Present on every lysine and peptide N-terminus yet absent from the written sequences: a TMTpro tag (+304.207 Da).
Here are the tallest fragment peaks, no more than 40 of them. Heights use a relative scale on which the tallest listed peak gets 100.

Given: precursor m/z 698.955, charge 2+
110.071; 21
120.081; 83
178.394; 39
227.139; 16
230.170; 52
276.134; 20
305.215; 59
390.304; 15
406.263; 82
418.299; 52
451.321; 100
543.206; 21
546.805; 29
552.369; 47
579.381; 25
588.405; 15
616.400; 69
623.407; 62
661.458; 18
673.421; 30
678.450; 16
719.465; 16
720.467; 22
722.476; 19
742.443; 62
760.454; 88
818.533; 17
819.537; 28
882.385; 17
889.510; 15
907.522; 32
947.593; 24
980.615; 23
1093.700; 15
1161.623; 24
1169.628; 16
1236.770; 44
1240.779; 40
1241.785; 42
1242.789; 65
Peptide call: LTSIVQK
Confidence in the match: 65%
Alternatives: LTSLVQK [30%]
Measured neutral mass: 1395.895 Da
Annotated peaks under the best match: 451.321 y1+, 579.381 y2+, 678.450 y3+, 418.299 b1+, 719.465 b4+, 818.533 b5+, 390.304 a1+, 305.215 whole tag

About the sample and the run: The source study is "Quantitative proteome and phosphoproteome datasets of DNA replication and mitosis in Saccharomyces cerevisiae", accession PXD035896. Sampled organism(s): Saccharomyces cerevisiae. Recorded for this sample: strain: W303; material: cells; genotype: wild type; medium: YEPD (yeast extract, peptone, glucose); method: TMT isobaric labelling. Proteolysis was carried out with trypsin. Note that fragmentation was by HCD.